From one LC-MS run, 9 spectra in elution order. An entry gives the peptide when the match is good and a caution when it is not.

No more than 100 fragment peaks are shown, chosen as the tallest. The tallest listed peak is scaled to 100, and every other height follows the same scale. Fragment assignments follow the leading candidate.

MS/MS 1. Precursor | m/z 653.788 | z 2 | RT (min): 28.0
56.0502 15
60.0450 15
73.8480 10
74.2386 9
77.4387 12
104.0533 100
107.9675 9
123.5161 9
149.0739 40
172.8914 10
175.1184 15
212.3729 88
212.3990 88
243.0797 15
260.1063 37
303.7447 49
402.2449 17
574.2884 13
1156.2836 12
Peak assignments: 175.1184 [y1]; 402.2449 [y3]; 574.2884 [y5]; 260.1063 [b2]; 243.0797 [b2-NH3]; 104.0533 [Imm-M]
Best match: MQEDQTGDQVR (prob. 0.90)
Bond coverage: 4 of 10
Protein match: Orotidine 5'-phosphate decarboxylase (pyrF, A0A3F3GZI9)

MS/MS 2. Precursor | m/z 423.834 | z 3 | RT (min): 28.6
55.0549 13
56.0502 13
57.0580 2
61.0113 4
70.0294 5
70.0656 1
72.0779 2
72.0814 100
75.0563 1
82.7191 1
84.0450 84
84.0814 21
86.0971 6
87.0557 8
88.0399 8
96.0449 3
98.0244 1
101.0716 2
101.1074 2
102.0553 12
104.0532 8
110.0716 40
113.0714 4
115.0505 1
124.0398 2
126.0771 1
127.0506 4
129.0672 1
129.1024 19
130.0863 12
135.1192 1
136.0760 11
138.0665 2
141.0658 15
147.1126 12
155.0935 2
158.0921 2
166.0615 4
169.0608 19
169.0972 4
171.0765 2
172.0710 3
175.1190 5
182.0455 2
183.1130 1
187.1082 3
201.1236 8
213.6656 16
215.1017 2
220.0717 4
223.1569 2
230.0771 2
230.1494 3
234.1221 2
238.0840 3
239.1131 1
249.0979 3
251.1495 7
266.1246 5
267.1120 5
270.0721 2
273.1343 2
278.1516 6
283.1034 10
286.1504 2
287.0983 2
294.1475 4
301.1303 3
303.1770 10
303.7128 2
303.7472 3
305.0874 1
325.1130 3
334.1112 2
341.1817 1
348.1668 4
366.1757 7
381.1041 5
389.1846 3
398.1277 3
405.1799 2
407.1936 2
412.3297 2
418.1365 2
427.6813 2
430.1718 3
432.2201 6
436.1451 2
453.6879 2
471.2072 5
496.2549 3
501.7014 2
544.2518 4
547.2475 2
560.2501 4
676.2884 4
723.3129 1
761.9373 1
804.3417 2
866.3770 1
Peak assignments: 147.1126 [y1]; 278.1516 [y2]; 407.1936 [y3]; 544.2518 [y4]; 427.6813 [y6 2+]; 129.1024 [y1-H2O]; 130.0863 [y1-NH3]; 389.1846 [y3-H2O]; 169.0608 [b2-H2O]; 283.1034 [b3-H2O]; 398.1277 [b4-H2O]; 102.0553 [a1]; 287.0983 [int(GND)]; 430.1718 [int(YHE)]; 84.0450 [Imm-E-H2O]; 84.0814 [Imm-K-NH3]; 87.0557 [Imm-N]; 88.0399 [Imm-D]; 101.1074 [Imm-K]; 104.0532 [Imm-M]; 110.0716 [Imm-H]; 136.0760 [Imm-Y]
Best match: EGNDM(ox)YHEMK (prob. 0.70); alternatively EGNDMYHEM(ox)K (prob. 0.25)
Too few site-determining ions to place the modification firmly.
Protein match: ATP synthase subunit beta (atpD, A0A3F3H0Q5)

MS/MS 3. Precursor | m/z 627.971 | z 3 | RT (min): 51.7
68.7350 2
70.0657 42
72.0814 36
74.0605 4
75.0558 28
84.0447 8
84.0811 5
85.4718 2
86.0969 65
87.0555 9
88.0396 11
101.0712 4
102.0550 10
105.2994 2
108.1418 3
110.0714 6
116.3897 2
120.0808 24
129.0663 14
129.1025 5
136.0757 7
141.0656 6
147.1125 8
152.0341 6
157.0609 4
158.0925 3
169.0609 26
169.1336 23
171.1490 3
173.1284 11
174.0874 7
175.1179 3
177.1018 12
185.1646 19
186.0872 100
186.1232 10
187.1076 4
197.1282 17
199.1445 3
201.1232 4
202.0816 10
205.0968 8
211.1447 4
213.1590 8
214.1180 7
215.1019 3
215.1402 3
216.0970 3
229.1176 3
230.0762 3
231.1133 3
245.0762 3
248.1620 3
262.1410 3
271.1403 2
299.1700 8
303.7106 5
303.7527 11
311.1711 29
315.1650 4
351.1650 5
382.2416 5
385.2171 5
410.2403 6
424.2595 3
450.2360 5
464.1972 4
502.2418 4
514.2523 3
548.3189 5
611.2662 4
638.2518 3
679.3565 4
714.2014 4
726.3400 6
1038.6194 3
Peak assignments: 147.1125 [y1]; 74.0605 [y1 2+]; 248.1620 [y2]; 385.2171 [y3]; 514.2523 [y4]; 726.3400 [y6]; 186.0872 [b2]; 299.1700 [b3]; 129.1025 [y1-H2O]; 611.2662 [y5-H2O]; 169.0609 [b2-NH3]; 158.0925 [a2]; 169.1336 [int(PV-CO)]; 177.1018 [int(GF-CO)]; 186.1232 [int(VN-CO)]; 197.1282 [int(PV)]; 205.0968 [int(GF)]; 211.1447 [int(LP)]; 214.1180 [int(VN)]; 245.0762 [int(DE)]; 271.1403 [int(NVG)]; 311.1711 [int(PVN)]; 410.2403 [int(PVNV)]; 70.0657 [Imm-P]; 72.0814 [Imm-V]; 84.0447 [Imm-E-H2O]; 84.0811 [Imm-K-NH3]; 86.0969 [Imm-L/I]; 87.0555 [Imm-N]; 88.0396 [Imm-D]; 101.0712 [Imm-Q]; 102.0550 [Imm-E]; 110.0714 [Imm-H]; 120.0808 [Imm-F]
Best match: GQLPVNVGFDEPDEHTK (prob. 0.90)
Bond coverage: 7 of 16

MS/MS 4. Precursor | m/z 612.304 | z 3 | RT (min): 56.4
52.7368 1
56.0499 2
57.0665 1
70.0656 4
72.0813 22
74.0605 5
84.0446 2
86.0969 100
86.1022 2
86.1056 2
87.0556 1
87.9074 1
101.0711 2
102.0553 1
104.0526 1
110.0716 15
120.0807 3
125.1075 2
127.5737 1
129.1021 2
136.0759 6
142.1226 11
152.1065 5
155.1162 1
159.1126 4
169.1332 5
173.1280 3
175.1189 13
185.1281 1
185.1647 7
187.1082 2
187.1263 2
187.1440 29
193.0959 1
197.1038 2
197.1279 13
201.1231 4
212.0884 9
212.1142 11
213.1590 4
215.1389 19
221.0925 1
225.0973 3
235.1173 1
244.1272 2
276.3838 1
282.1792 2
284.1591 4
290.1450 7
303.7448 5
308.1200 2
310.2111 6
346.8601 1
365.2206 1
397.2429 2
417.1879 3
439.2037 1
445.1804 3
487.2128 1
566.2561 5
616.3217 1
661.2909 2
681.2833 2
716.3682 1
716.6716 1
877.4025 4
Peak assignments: 175.1189 [y1]; 290.1450 [y2]; 566.2561 [y4]; 681.2833 [y5]; 877.4025 [y7]; 439.2037 [y7 2+]; 661.2909 [y11 2+]; 215.1389 [b2]; 197.1279 [b2-H2O]; 310.2111 [b3-H2O]; 397.2429 [b4-H2O]; 187.1440 [a2]; 159.1126 [int(SV-CO)]; 173.1280 [int(LS-CO)]; 187.1082 [int(SV)]; 193.0959 [int(GY-CO)]; 197.1038 [int(SH-CO)]; 201.1231 [int(LS)]; 221.0925 [int(GY)]; 225.0973 [int(SH)]; 235.1173 [int(HP)]; 244.1272 [int(SVG)]; 445.1804 [int(GYSH)]; 70.0656 [Imm-P]; 72.0813 [Imm-V]; 74.0605 [Imm-T]; 84.0446 [Imm-E-H2O]; 86.0969 [Imm-L/I]; 102.0553 [Imm-E]; 110.0716 [Imm-H]; 120.0807 [Imm-F]; 136.0759 [Imm-Y]
Best match: LTLSVGYSHPVDFEDR (prob. 0.90)
Bond coverage: 7 of 15
Protein match: Large ribosomal subunit protein uL6 (rplF, A0ABN9YWA8)

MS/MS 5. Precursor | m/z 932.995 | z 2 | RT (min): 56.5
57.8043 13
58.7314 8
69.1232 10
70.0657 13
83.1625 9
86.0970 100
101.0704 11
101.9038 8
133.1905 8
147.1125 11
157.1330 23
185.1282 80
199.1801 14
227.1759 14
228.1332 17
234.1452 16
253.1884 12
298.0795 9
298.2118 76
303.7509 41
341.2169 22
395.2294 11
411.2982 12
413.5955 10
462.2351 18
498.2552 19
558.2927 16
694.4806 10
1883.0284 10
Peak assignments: 147.1125 [y1]; 234.1452 [y2]; 498.2552 [y4]; 185.1282 [b2]; 298.2118 [b3]; 411.2982 [b4]; 157.1330 [a2]; 199.1801 [int(IL-CO)]; 227.1759 [int(IL)]; 228.1332 [int(LN)]; 341.2169 [int(LLN)]; 70.0657 [Imm-P]; 86.0970 [Imm-L/I]
Best match: AILLNYPNNPTGVTYSK (prob. 0.90)
Bond coverage: 6 of 16

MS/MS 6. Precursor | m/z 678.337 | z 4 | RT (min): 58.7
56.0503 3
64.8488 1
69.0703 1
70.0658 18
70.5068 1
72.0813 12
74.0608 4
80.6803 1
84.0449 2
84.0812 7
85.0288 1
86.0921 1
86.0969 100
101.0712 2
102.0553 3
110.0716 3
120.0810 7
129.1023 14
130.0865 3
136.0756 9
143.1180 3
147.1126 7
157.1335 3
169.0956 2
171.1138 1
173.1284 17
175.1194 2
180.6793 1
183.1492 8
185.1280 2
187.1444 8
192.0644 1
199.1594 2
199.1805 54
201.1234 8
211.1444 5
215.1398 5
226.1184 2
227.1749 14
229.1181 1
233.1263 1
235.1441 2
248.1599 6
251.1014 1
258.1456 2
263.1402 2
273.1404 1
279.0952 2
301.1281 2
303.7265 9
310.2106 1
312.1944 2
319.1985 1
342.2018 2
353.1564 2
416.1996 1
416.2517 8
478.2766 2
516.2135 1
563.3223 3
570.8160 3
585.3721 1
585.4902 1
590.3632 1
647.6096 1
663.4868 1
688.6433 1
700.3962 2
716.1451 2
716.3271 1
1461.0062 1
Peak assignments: 147.1126 [y1]; 74.0608 [y1 2+]; 248.1599 [y2]; 319.1985 [y3]; 416.2517 [y4]; 563.3223 [y5]; 227.1749 [b2]; 129.1023 [y1-H2O]; 130.0865 [y1-NH3]; 310.2106 [b3-H2O]; 199.1805 [a2]; 173.1284 [int(TV-CO)]; 187.1444 [int(IT-CO)]; 201.1234 [int(TV)]; 215.1398 [int(IT)]; 229.1181 [int(LD)]; 258.1456 [int(KE)]; 301.1281 [int(HY)]; 353.1564 [int(TNH)]; 70.0658 [Imm-P]; 72.0813 [Imm-V]; 84.0449 [Imm-E-H2O]; 84.0812 [Imm-K-NH3]; 86.0969 [Imm-L/I]; 102.0553 [Imm-E]; 110.0716 [Imm-H]; 120.0810 [Imm-F]; 136.0756 [Imm-Y]
Best match: LITVTNHYPYELDKEDTDFPATK (prob. 0.90)
Bond coverage: 6 of 22

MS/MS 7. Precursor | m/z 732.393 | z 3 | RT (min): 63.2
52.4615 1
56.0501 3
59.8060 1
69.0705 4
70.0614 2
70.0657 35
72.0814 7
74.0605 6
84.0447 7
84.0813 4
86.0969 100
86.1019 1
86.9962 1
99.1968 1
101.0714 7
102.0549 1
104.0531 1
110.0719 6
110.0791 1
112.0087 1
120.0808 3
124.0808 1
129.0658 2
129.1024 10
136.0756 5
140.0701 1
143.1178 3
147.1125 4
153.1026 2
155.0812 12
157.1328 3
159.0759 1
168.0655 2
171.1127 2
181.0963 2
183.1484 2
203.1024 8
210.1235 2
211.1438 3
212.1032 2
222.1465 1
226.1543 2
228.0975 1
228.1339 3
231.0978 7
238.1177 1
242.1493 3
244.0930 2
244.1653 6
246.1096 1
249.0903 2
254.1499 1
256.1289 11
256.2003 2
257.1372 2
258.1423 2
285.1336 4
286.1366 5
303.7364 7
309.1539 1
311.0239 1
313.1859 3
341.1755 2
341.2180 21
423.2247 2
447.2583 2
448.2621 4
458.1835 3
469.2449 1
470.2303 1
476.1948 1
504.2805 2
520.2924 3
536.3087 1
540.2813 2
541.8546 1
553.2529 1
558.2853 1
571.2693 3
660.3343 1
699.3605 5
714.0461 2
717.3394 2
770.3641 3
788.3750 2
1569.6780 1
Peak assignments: 147.1125 [y1]; 74.0605 [y1 2+]; 244.1653 [y2]; 341.2180 [y3]; 171.1127 [y3 2+]; 504.2805 [y4]; 520.2924 [y9 2+]; 231.0978 [b2]; 476.1948 [b5]; 717.3394 [b7]; 788.3750 [b8]; 129.1024 [y1-H2O]; 226.1543 [y2-H2O]; 458.1835 [b5-H2O]; 571.2693 [b6-H2O]; 770.3641 [b8-H2O]; 203.1024 [a2]; 155.0812 [int(PG)]; 159.0759 [int(GT)]; 183.1484 [int(IP-CO)]; 211.1438 [int(IP)]; 228.0975 [int(SGT-H2O)]; 238.1177 [int(PGT-H2O)]; 242.1493 [int(LQ)]; 246.1096 [int(SGT)]; 256.1289 [int(PGT)]; 313.1859 [int(LQA)]; 423.2247 [int(PPDL)]; 536.3087 [int(PPDLL)]; 70.0657 [Imm-P]; 84.0447 [Imm-E-H2O]; 84.0813 [Imm-K-NH3]; 86.0969 [Imm-L/I]; 101.0714 [Imm-Q]; 102.0549 [Imm-E]; 136.0756 [Imm-Y]
Best match: TESGTLQAIPGTPPDLLYPPK (prob. 0.90)
Bond coverage: 9 of 20
Protein match: ATPase component (DppD) (FTRO_0080150, A0A3F3H137)

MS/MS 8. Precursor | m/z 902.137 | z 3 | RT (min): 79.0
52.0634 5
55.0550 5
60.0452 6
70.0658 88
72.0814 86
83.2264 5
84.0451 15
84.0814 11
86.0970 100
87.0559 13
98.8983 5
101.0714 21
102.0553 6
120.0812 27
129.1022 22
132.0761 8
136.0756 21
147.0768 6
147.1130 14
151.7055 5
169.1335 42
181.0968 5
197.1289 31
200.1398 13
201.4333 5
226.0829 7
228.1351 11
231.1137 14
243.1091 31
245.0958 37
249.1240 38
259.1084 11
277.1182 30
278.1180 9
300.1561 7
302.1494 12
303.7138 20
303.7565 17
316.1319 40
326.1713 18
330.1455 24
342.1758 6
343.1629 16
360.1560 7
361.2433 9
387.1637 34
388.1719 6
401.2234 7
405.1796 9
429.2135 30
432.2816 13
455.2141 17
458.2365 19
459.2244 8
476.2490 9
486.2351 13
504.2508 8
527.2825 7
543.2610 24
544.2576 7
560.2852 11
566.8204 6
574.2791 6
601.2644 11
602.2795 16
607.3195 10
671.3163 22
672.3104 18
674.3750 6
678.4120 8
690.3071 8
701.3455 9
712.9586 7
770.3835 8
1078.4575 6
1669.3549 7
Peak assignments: 147.1130 [y1]; 361.2433 [y3]; 432.2816 [y4]; 678.4120 [y6]; 566.8204 [y10 2+]; 277.1182 [b2]; 405.1796 [b4]; 504.2508 [b5]; 690.3071 [b7]; 129.1022 [y1-H2O]; 259.1084 [b2-H2O]; 330.1455 [b3-H2O]; 387.1637 [b4-H2O]; 486.2351 [b5-H2O]; 601.2644 [b6-H2O]; 672.3104 [b7-H2O]; 102.0553 [a1]; 249.1240 [a2]; 476.2490 [a5]; 169.1335 [int(VP-CO)]; 197.1289 [int(VP)]; 200.1398 [int(LN-CO)]; 228.1351 [int(LN)]; 243.1091 [int(NQ)]; 245.0958 [int(PM(ox))]; 300.1561 [int(DAL)]; 316.1319 [int(PM(ox)A)]; 326.1713 [int(PVE)]; 342.1758 [int(NQV)]; 343.1629 [int(AGVD)]; 429.2135 [int(ALPM(ox))]; 455.2141 [int(PVEE)]; 543.2610 [int(PM(ox)ALN)]; 602.2795 [int(PVEEF)]; 671.3163 [int(PM(ox)ALNQ)]; 701.3455 [int(PVEEFV)]; 70.0658 [Imm-P]; 72.0814 [Imm-V]; 84.0451 [Imm-E-H2O]; 84.0814 [Imm-K-NH3]; 86.0970 [Imm-L/I]; 87.0559 [Imm-N]; 101.0714 [Imm-Q]; 120.0812 [Imm-F]
Best match: EFAGVDALPM(ox)ALNQVPVEEFVATIK (prob. 0.90)
Bond coverage: 9 of 24

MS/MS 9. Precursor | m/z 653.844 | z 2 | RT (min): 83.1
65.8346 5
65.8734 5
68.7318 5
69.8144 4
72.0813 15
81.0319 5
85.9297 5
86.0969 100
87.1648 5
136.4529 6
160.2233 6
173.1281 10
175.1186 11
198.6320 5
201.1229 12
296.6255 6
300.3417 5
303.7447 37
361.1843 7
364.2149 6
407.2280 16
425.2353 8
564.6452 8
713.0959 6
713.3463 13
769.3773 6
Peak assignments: 175.1186 [y1]; 361.1843 [y3]; 769.3773 [y6]; 425.2353 [b4]; 407.2280 [b4-H2O]; 173.1281 [int(IS-CO)]; 201.1229 [int(IS)]; 86.0969 [Imm-L/I]
Best match: (pyro)-QLISLNFFADR (prob. 0.90)
Bond coverage: 4 of 10

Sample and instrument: The biological material was derived from Fructobacillus tropaeoli. The study examines how the lactic acid bacterium Fructobacillus tropaeoli CRL 2034 makes selenoproteins. Cells were grown with 0 or 5 ppm selenium, and their cell-free extracts were separated by size-exclusion chromatography with selenium detection by ICP-MS. The main selenium peak was then digested and analysed by shotgun proteomics. Conditions of this sample: strain: CRL 2034; material: cell-free extract; medium: MRSf; time: 24 h growth; extract: size-exclusion chromatography selenium peak fraction, trypsin digest. Proteins were proteolysed with trypsin. Acquired on Q Exactive HF with HCD.